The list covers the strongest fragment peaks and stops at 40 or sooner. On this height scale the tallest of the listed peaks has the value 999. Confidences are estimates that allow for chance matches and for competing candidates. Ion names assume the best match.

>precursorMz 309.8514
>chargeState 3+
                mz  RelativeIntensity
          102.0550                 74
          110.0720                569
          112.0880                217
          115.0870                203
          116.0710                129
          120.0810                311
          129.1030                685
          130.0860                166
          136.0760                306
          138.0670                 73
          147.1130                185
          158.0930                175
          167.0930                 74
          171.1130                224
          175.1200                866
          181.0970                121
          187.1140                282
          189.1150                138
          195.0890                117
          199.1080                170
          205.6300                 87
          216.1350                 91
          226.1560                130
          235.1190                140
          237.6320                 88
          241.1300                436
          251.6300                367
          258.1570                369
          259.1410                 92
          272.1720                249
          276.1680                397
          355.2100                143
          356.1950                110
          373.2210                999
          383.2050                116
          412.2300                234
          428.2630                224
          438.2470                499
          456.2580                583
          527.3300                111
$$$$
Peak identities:
mz,ion
175.1200,y1 +R
276.1680,y2 +T
373.2210,y3 +P
187.1140,y3 2+
258.1570,b2 +TR
355.2100,b3 +P
456.2580,b4 +T
158.0930,y1-NH3
259.1410,y2-NH3
356.1950,y3-NH3
241.1300,b2-NH3
438.2470,b4-H2O
428.2630,a4
171.1130,int PT-CO
181.0970,int PT-H2O
199.1080,int PT
112.0880,imm(R-NH3)
Suggested sequence: TRPTVPTR
Certainty: near certain
Formula: C39H70N14O12; Calculated monoisotopic mass: 926.5298 Da; Precursor mass error: +2.8 ppm; Bond coverage: 6 of 7; Protein: Snf1 kinase complex beta-subunit Gal83 (NCU03837, Q7S744); Location: 240-247; Species: Neurospora crassa; Precursor neutral mass: 926.532 Da

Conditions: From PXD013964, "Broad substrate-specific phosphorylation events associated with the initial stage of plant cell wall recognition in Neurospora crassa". The sample is from Neurospora crassa. Conditions of this sample: strain: FGSC 2489; genotype: wild type; medium: Vogel's salts, pre-grown on 2% sucrose; treatment: cellobiose; dose: 0.5%; time: 2 minute. The digest was prepared with trypsin. What were the spectra measured on? Q Exactive.